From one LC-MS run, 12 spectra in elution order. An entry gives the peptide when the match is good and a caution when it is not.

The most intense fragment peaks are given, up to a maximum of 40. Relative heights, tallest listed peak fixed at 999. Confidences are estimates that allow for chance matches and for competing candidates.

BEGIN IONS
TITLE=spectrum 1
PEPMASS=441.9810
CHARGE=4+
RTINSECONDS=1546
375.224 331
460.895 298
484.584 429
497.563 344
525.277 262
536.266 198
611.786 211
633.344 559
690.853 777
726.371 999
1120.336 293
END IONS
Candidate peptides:
1. EALADGEKAKDYVVEK (90%)
Assigned peaks: {"y3": 375.224, "y13^3+": 484.584, "y11^2+": 633.344, "y12^2+": 690.853, "y13^2+": 726.371}

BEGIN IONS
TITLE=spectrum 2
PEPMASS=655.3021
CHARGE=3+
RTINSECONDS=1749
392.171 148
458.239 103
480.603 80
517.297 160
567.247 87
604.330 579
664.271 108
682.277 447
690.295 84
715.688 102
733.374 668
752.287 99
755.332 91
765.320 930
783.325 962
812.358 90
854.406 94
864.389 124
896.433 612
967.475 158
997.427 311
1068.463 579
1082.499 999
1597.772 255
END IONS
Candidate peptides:
1. HLGGSDDTVDAYESGELAK (99%)
Assigned peaks: {"b8^2+": 392.171, "y5": 517.297, "b6": 567.247, "y6": 604.330, "b7-18": 664.271, "b7": 682.277, "y7": 733.374, "a8": 755.332, "b8-18": 765.320, "b8": 783.325, "b9-18": 864.389, "y8": 896.433, "y9": 967.475, "b10": 997.427, "b11": 1068.463, "y10": 1082.499}

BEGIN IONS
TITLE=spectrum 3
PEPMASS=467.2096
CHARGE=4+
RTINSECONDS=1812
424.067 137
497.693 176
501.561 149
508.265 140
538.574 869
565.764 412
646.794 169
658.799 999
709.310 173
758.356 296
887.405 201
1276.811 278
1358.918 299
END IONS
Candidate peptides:
1. SFEWGEDKESHDMLR (90%)
Assigned peaks: {"y12^3+": 501.561, "y9^2+": 565.764, "y11^2+": 658.799, "y6": 758.356, "y7": 887.405}

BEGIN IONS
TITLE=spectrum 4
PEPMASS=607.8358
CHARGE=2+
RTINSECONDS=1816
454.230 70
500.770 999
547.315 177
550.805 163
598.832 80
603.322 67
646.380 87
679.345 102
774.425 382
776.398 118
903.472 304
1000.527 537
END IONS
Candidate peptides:
1. LTPEQVAEISK (99%)
Assigned peaks: {"internal PEQV": 454.230, "y9^2+": 500.770, "y5": 547.315, "p-18^2+": 598.832, "y6": 646.380, "y7": 774.425, "y8": 903.472, "y9": 1000.527}

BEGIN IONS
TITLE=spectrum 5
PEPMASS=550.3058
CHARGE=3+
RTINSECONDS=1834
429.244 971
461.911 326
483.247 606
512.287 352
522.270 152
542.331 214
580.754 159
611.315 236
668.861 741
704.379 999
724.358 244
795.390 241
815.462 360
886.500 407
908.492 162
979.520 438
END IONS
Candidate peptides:
1. AGLALAEHASSVLPANK (90%)
Assigned peaks: {"y4": 429.244, "y10^2+": 512.287, "y5": 542.331, "y13^2+": 668.861, "y14^2+": 704.379, "y8": 815.462, "y9": 886.500}

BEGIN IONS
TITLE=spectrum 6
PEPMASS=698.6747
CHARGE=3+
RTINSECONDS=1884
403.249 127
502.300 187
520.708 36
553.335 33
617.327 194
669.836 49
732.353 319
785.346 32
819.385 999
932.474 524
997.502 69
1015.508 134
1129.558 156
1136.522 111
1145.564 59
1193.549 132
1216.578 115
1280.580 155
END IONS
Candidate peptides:
1. LVTGTVDQSGGM(+15.99)LSDDVVER (90%)
Assigned peaks: {"y4": 502.300, "b6-18": 553.335, "y5": 617.327, "y6": 732.353, "y7": 819.385, "y8": 932.474, "b11-18": 997.502, "b11": 1015.508, "y11-64": 1129.558, "y10": 1136.522, "y11": 1193.549, "y12-64": 1216.578, "y12": 1280.580}

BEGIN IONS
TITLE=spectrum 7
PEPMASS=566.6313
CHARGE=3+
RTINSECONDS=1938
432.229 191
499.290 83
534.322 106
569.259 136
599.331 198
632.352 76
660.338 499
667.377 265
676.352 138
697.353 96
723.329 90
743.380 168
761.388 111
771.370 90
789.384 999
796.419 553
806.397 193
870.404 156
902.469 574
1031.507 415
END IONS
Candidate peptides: unassigned

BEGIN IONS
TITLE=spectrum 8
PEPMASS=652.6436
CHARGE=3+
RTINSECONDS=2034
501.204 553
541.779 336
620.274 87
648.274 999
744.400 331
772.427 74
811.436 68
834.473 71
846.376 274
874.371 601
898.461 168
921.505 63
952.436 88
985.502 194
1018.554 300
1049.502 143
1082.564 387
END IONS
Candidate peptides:
1. RNDDFPEPSSYM(+15.99)QLLK (90%)
Assigned peaks: {"b4": 501.204, "y9^2+": 541.779, "a5": 620.274, "b5": 648.274, "y6": 811.436, "y7-64": 834.473, "a7": 846.376, "b7": 874.371, "y7": 898.461, "y8-64": 921.505, "y8": 985.502, "y9-64": 1018.554, "y9": 1082.564}

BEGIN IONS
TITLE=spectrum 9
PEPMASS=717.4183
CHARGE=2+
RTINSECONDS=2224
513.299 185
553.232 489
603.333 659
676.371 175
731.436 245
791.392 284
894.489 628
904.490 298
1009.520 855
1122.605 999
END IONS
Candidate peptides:
1. VLVIDYKPTSVSL (90%)
Assigned peaks: {"y6": 603.333, "y7": 731.436, "y8": 894.489, "y9": 1009.520, "y10": 1122.605}

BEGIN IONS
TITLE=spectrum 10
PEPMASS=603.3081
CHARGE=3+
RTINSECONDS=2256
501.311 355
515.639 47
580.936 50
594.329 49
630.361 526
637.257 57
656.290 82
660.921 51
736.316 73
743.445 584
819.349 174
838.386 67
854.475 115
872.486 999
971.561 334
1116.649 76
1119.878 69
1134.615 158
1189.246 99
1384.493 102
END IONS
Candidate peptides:
1. TVAGEESYVELENVIR (90%)
Assigned peaks: {"y4": 501.311, "y5": 630.361, "b7-18": 656.290, "y6": 743.445, "b8-18": 819.349, "y7-18": 854.475, "y7": 872.486, "y8": 971.561, "y9": 1134.615}

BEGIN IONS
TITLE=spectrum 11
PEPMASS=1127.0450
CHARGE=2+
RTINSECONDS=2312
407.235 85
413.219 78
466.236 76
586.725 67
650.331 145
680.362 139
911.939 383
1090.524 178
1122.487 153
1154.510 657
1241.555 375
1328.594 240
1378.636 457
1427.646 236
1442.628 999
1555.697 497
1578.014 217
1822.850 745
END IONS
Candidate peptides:
1. LTESPGLINSSPYEDGWM(+15.99)IK (90%)
Assigned peaks: {"y3": 407.235, "y5": 650.331, "b7-18": 680.362, "y16^2+": 911.939, "y9-64": 1090.524, "y9": 1154.510, "y10": 1241.555, "y11": 1328.594, "y12-64": 1378.636, "y12": 1442.628, "y13": 1555.697, "y16": 1822.850}

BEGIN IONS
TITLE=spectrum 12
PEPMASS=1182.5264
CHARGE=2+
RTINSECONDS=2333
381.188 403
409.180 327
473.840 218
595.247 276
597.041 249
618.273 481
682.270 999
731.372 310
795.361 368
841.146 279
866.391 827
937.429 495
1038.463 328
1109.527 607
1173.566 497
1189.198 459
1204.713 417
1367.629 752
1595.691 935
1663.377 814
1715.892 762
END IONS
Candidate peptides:
1. GFGFVNFNDEGAATAAISEM(+15.99)DGK (90%)
Assigned peaks: {"b4": 409.180, "y5": 595.247, "y6-64": 618.273, "y6": 682.270, "y7": 795.361, "y8": 866.391, "y9": 937.429, "y10": 1038.463, "y11": 1109.527, "y13-64": 1173.566, "y16": 1595.691}

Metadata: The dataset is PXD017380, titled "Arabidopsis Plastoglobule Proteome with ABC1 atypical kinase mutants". The biological material was derived from Arabidopsis thaliana. Recorded for this sample: strain: Col-0; time: 2.5 weeks growth; medium: soil, 16 hour photoperiod. Enzymatic digestion was performed using trypsin. Instrument = Q Exactive.